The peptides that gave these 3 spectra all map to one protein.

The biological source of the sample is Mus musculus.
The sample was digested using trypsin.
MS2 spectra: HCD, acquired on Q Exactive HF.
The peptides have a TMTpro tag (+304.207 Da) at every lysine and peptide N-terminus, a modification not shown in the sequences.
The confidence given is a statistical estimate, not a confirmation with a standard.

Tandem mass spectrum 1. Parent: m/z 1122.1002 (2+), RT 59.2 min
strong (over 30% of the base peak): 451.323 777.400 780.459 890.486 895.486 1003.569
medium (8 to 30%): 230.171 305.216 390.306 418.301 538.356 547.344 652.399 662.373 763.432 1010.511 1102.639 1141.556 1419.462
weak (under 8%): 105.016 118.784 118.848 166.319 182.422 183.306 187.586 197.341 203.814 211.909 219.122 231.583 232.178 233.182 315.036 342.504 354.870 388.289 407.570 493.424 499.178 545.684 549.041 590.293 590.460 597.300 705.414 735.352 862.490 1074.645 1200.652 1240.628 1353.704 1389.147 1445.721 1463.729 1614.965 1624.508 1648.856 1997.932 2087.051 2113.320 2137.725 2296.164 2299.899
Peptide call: LEDDILVMDDQNSK (near certain)
Labelled peaks: 305.216 -> whole tag; 390.306 -> a1; 418.301 -> b1; 451.323 -> y1; 538.356 -> y2; 547.344 -> b2; 652.399 -> y3; 662.373 -> b3; 763.432 -> y4-NH3; 777.400 -> b4; 780.459 -> y4; 862.490 -> a5; 890.486 -> b5; 895.486 -> y5; 1003.569 -> b6; 1010.511 -> y6; 1074.645 -> a7; 1102.639 -> b7; 1141.556 -> y7; 1240.628 -> y8; 1353.704 -> y9; 1445.721 -> b10-H2O; 1463.729 -> b10

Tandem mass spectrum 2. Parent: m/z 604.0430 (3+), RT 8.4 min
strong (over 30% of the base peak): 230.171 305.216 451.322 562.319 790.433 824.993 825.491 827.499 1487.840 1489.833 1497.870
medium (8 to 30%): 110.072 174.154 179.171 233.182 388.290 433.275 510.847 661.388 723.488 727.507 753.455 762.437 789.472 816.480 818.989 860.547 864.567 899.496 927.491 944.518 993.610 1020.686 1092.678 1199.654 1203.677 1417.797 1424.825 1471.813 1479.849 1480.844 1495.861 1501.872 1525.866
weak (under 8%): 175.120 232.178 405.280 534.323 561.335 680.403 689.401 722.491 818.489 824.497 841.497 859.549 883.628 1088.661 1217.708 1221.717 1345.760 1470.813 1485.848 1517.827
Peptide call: QEVEHKK (near certain)
Labelled peaks: 110.072 -> imm H; 305.216 -> whole tag; 405.280 -> a1; 433.275 -> b1; 451.322 -> y1; 510.847 -> y3++; 534.323 -> a2; 562.319 -> b2; 661.388 -> b3; 680.403 -> b6++; 762.437 -> a4; 790.433 -> b4; 883.628 -> y2; 899.496 -> a5; 927.491 -> b5; 1020.686 -> y3

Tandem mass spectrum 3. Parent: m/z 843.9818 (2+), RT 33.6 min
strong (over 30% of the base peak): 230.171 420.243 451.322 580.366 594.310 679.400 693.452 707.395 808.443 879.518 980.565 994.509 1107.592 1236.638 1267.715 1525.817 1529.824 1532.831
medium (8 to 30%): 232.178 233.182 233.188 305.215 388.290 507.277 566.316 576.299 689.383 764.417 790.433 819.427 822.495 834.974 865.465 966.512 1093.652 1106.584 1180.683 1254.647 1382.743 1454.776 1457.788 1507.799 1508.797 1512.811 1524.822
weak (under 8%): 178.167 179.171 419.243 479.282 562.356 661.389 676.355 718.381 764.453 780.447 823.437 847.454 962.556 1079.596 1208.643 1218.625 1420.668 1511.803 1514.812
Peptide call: DSSITGELEK (near certain)
Labelled peaks: 305.215 -> whole tag; 420.243 -> b1; 451.322 -> y1; 479.282 -> a2; 507.277 -> b2; 562.356 -> y2-H2O; 566.316 -> a3; 576.299 -> b3-H2O; 580.366 -> y2; 594.310 -> b3; 679.400 -> a4; 689.383 -> b4-H2O; 693.452 -> y3; 707.395 -> b4; 780.447 -> a5; 790.433 -> b5-H2O; 808.443 -> b5; 822.495 -> y4; 834.974 -> p-H2O++; 847.454 -> b6-H2O; 865.465 -> b6; 879.518 -> y5; 962.556 -> y6-H2O; 966.512 -> a7; 980.565 -> y6; 994.509 -> b7; 1079.596 -> a8; 1093.652 -> y7; 1107.592 -> b8; 1180.683 -> y8; 1208.643 -> a9; 1218.625 -> b9-H2O; 1236.638 -> b9; 1267.715 -> y9

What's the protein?
Myosin-11 (Myh11, O08638).